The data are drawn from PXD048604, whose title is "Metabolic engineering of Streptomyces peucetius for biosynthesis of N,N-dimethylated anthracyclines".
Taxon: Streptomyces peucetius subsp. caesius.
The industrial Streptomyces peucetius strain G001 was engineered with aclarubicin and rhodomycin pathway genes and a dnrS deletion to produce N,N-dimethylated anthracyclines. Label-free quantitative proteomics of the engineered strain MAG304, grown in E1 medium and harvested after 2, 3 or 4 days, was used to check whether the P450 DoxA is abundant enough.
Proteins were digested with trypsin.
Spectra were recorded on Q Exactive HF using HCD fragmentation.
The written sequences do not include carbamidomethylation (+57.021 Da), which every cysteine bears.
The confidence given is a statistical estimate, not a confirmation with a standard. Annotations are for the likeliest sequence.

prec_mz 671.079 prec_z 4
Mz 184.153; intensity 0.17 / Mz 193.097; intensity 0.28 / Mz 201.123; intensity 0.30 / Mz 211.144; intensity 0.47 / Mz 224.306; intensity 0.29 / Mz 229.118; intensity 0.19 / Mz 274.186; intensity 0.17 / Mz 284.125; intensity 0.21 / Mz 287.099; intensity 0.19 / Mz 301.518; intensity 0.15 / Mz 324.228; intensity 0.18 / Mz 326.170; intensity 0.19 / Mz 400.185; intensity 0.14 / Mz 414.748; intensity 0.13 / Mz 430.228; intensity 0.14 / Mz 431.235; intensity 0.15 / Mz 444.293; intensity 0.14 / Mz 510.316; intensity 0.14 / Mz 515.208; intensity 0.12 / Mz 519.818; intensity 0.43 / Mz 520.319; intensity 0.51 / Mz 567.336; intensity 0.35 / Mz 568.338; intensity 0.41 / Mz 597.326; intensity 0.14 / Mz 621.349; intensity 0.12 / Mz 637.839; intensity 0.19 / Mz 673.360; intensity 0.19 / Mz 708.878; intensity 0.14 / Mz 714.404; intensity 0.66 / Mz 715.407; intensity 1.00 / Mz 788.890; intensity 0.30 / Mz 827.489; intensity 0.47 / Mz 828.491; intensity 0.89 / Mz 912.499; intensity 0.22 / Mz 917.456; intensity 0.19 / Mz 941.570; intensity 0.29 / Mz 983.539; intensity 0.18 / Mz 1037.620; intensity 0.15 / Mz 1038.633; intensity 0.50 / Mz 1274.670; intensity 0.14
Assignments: 274.186 y2 +VR | 597.326 y4 +HW | 912.499 y7 +TTL | 983.539 y8 +A | 1274.670 y11 +GPH | 637.839 y11^2 | 673.360 y12^2 +A | 708.878 y13^2 +A | 788.890 y14^2 +C | 917.456 y17^2 +GSI | 229.118 b2 +VE | 400.185 b4 +GN | 515.208 b5 +D | 201.123 a2 | 287.099 int. GND
Best hit: VEGNDIGYGSICAAGPHATTLHWVR
Certainty: 0.99
PTMs: only the fixed ones
Formula: C117H177N35O36S
Monoisotopic mass: 2680.2816 Da
Cleavages seen: 12 of 24
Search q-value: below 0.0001
Looks chimeric with: VSDPIIFGHVVR [z=2] - 510.316 y4 | 567.336 y5 | 714.404 y6 | 827.489 y7 | 1037.620 y9